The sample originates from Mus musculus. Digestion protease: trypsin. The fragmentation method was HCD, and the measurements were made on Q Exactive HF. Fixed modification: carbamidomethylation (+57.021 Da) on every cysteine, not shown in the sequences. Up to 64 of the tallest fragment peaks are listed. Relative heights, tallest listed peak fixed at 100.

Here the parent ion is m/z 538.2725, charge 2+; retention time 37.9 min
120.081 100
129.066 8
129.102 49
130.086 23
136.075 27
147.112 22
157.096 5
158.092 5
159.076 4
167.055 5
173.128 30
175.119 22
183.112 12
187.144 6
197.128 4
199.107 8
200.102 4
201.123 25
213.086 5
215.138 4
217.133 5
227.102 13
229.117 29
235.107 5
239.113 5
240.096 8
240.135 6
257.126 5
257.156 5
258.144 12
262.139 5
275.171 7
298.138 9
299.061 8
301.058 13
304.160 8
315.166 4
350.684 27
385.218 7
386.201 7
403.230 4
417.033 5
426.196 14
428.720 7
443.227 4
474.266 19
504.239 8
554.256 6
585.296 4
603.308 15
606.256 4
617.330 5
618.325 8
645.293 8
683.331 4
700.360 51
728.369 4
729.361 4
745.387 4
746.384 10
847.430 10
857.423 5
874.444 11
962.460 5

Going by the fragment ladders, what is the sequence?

A precursor at m/z 538.2725 with charge 2+ means a neutral mass of 1074.530 Da.

y series, C-terminal end first, starting from the mass of water plus a proton (19.018):
y1 147.112: +128.094 = K
y2 275.171: +128.059 = Q
y3 403.230: +128.059 = Q
y4 474.266: +71.036 = A
y5 603.308: +129.042 = E
y6 700.360: +97.052 = P
y7 847.430: +147.070 = F
y8 962.460: +115.030 = D
From the last y ion to the whole peptide (MH+): 113.08 = L/I

LDFPEAQQK, calculated mass 1074.535 Da, is the peptide that was matched. The ladders do not distinguish L from I.

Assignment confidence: 99%
Identified fragments: y1 +K at 147.112; y2 +Q at 275.171; y3 +Q at 403.230; y4 +A at 474.266; y5 +E at 603.308; y6 +P at 700.360; y6²⁺ at 350.684; y7 +F at 847.430; y8 +D at 962.460; b2 +LD at 229.117; y1-H2O at 129.102; y1-NH3 at 130.086; y2-NH3 at 258.144; y3-H2O at 385.218; y3-NH3 at 386.201; y5-H2O at 585.296; y6-NH3 at 683.331; a2 at 201.123; int. PE-CO at 199.107; int. AQ at 200.102; int. PE at 227.102; int. PEA at 298.138; int. PEAQ at 426.196; int. PEAQQ at 554.256; Imm-F at 120.081